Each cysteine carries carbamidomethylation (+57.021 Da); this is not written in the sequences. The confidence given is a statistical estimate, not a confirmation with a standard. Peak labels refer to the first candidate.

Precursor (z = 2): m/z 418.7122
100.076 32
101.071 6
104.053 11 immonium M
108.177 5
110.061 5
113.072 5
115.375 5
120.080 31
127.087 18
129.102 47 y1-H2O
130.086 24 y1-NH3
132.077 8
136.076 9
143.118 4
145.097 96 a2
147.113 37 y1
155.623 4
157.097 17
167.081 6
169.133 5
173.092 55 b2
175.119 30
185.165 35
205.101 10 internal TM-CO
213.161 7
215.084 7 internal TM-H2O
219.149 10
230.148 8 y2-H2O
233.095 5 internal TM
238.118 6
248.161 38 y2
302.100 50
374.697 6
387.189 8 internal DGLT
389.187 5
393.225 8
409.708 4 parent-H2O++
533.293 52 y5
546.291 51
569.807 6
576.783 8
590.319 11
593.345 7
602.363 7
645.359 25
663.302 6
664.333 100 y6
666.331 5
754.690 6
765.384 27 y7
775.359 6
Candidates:
  ATMDGLTK - very high, 99%
Elemental formula: C34H61N9O13S
Calculated mass: 835.4110 Da
From protein: Small ribosomal subunit protein uS5 (rpsE, A0A3Q8CWZ7)
Residues: 139-146
Precursor neutral mass: 835.410 Da
Stretches of unproven order: D4-L6

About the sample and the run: Conditions of this sample: organism: Liquorilactobacillus hordei; strain: TMW 1.1822; material: whole culture cells; treatment: none (single culture); time: 10 hour; medium: water kefir medium. The proteins underwent trypsin digestion. The peptide ions were fragmented by HCD; the mass spectrometer was Q Exactive HF.